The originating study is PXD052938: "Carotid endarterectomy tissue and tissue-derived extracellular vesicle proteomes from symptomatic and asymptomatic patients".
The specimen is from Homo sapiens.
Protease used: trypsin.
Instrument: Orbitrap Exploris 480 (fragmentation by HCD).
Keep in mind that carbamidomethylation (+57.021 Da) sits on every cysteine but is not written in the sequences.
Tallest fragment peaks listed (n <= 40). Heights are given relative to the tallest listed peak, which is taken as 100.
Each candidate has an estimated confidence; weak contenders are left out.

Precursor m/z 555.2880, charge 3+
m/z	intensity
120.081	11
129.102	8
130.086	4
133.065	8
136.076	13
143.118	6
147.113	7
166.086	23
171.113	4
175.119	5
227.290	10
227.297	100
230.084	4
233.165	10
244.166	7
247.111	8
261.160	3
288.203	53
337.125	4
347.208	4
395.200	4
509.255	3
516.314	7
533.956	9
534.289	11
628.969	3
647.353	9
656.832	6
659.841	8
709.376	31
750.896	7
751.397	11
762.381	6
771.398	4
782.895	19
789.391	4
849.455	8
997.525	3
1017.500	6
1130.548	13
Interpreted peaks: 175.12 (y1); 288.20 (y2); 516.31 (y4); 647.35 (y5); 762.38 (y6); 659.84 (y11++); 709.38 (y12++); 782.90 (y13++); 247.11 (b2); 789.39 (b7); 395.20 (b7++); 1017.50 (b9); 509.26 (b9++); 750.90 (y13-CH4SO++); 533.96 (p-CH4SO+++); 534.29 (p-CH4SO+++ iso1); 751.40 (y13-CH4SO++ iso1)
Match: VM(+15.99)VSRAEIDMLDIR (almost certain, 99%)
Mods: oxidation on M2; Molecular formula: C69H122N20O23S2; Calculated mass: 1662.8433 Da; Matched intensity: 43%; Protein's organism: Homo sapiens; Order not shown by the fragments: S4-E7, L11-D12